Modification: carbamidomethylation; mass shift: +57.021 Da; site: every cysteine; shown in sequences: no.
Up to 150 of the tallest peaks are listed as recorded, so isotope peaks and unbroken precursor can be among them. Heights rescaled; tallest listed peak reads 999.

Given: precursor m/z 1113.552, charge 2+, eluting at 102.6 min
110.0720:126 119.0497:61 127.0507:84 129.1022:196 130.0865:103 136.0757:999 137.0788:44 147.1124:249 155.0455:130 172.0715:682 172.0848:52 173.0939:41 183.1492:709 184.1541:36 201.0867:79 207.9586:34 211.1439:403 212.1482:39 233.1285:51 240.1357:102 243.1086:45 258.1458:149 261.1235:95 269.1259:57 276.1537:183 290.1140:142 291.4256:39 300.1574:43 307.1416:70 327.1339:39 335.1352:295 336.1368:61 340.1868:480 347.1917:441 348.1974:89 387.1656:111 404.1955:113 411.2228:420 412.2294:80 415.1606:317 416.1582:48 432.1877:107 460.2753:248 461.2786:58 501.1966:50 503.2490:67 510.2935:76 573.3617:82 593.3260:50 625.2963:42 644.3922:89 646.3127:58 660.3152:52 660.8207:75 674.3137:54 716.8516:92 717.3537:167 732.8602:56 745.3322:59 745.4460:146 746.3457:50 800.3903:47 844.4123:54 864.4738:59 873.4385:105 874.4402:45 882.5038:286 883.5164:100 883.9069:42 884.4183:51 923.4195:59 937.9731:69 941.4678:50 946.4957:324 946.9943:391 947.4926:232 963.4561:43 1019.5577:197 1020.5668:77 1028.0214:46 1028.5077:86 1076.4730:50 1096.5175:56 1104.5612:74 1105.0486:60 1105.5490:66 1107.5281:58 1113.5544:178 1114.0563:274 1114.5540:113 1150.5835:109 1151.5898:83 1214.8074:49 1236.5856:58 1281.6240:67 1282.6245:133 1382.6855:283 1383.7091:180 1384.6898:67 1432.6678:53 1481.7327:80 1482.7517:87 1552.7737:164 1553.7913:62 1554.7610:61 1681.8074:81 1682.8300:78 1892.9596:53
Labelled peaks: 147.11 is y1 +K, 276.15 is y2 +E, 347.19 is y3 +A, 460.28 is y4 +L, 573.36 is y5 +L, 644.39 is y6 +A, 745.45 is y7 +T, 882.50 is y8 +H, 1019.56 is y9 +H, 1150.58 is y10 +M, 1281.62 is y11 +M, 1382.69 is y12 +T, 1481.73 is y13 +V, 1552.77 is y14 +A, 1681.81 is y15 +E, 946.50 is y17²⁺ +PI, 1028.02 is y18²⁺ +Y, 172.07 is b2 +GN, 335.14 is b3 +Y, 432.19 is b4 +P, 674.31 is b6 +IE, 844.41 is b8 +AV, 883.91 is b16²⁺, 129.10 is y1-H2O, 130.09 is y1-NH3, 258.15 is y2-H2O, 732.86 is y13-NH3²⁺, 937.97 is y17-NH3²⁺, 155.05 is b2-NH3, 415.16 is b4-NH3, 307.14 is a3, 1104.56 is precursor-H2O²⁺, 1105.05 is precursor-NH3²⁺, 1113.55 is precursor²⁺, 183.15 is int PI-CO, 201.09 is int EA, 211.14 is int PI, 233.13 is int YP-CO, 261.12 is int YP, 340.19 is int PIE, 411.22 is int PIEA, 501.20 is int TMMH, 503.25 is int YPIE, 510.29 is int PIEAV, 110.07 is H immonium, 136.08 is Y immonium, 137.08 is Y immonium 13C, 184.15 is int PI-CO 13C, 212.15 is int PI 13C, 336.14 is b3 13C, 348.20 is y3 13C, 412.23 is int PIEA 13C, 461.28 is y4 13C, 946.99 is y17²⁺ 13C, 947.49 is y17²⁺ 13C2, 1020.57 is y9 13C, 1105.55 is precursor-NH3²⁺ 13C, 1114.06 is precursor²⁺ 13C, 1114.55 is precursor²⁺ 13C2, 1151.59 is y10 13C
Interpretation: GNYPIEAVTMMHHTALLAEK (prob. 99%)
Molecular formula: C98H156N26O29S2; Share of listed intensity explained: 77%; Bonds covered: 18 of 19; Protein: Pyruvate kinase (DASC09_000290, A0AAV5QDD5); Protein positions: 343-362

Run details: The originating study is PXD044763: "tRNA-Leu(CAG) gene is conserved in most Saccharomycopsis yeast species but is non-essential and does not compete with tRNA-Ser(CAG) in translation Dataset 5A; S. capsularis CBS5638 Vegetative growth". Source organism: Saccharomycopsis capsularis. The study asks whether the tRNA-Leu(CAG) gene retained in Saccharomycopsis yeasts takes part in translation of CUG codons, which are normally read as serine. This dataset holds proteomics of S. capsularis strain CBS5638 grown vegetatively, with peptide fractions and a whole cell lysate analysed to check whether CUG sites are translated as Ser or Leu. Experimental condition: strain: CBS5638; material: cells; time: 3 days (vegetative growth); medium: YPD agar. Proteins were digested with trypsin. Acquisition details: instrument Q Exactive, fragmentation HCD.